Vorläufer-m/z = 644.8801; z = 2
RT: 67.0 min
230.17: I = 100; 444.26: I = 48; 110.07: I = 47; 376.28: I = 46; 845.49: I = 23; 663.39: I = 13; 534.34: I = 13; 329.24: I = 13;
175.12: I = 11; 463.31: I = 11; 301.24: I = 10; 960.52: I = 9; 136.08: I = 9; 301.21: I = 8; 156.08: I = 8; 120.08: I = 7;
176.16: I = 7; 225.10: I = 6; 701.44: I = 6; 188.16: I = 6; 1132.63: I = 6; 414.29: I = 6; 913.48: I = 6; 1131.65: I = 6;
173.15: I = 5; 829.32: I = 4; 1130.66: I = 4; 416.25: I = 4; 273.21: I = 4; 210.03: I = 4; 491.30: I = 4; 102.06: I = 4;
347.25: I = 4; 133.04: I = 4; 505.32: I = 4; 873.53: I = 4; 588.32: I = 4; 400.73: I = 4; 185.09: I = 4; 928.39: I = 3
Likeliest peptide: [+229.1629]-VN[+0.9840]GSPIDK[+229.1629]
Match probability: 99%
Mods: a TMT 6/10/11-plex tag on the N-terminus, deamidation on N2 and a TMT 6/10/11-plex tag on K8
Precursor error: +1.3 ppm
Explained intensity: 55%
Bond coverage: 5 of 7
Measured neutral mass: 1287.746 Da
Order not shown by the fragments: G3-S4, P5-I6
Fragment ions: 376.28 is y1 | 491.30 is y2 | 701.44 is y4 | 845.49 is y6 | 960.52 is y7 | 329.24 is b1 | 444.26 is b2 | 588.32 is b4 | 913.48 is b7 | 301.24 is a1 | 230.17 is intact tag

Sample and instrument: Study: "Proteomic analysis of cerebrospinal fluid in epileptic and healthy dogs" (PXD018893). Taxonomy: Canis lupus familiaris. Sample conditions: material: cerebrospinal fluid. The protease used was trypsin. The instrument was Q Exactive Plus.